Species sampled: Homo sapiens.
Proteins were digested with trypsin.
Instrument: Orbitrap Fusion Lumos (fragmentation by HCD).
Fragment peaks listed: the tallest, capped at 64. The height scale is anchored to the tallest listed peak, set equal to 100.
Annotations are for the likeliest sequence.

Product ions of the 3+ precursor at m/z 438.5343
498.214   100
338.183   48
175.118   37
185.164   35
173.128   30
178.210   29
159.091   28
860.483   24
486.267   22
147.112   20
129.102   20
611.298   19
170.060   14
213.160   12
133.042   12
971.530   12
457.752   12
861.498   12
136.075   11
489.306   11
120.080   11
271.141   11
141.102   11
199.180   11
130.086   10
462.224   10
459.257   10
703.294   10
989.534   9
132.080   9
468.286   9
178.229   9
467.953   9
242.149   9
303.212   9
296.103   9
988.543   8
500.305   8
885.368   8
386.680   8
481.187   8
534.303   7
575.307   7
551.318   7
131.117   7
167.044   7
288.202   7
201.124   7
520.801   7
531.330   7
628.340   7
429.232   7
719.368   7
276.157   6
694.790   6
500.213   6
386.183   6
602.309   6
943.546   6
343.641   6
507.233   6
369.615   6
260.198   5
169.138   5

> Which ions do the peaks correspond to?
175.118: y1 +R, 338.183: y2 +Y, 498.214: y3 +C(+57.02), 611.298: y4 +L, 885.368: y6 +C(+57.02)N, 429.232: b2 +WK(+114.04), 703.294: b4 +C(+57.02)N, 481.187: y3-NH3, 343.641: b4-NH3(2+), 133.042: immonium C(cam), 136.075: immonium Y, 159.091: immonium W

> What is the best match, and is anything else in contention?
{"WK(+114.04)C(+57.02)NLC(+57.02)YR": "very strong, 99%"}

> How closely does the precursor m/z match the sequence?
Computed m/z 438.5341, giving +0.4 ppm error.

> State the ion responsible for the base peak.
m/z 498.214 corresponds to y3, i.e. the last 3 residues (CYR), charge 1+.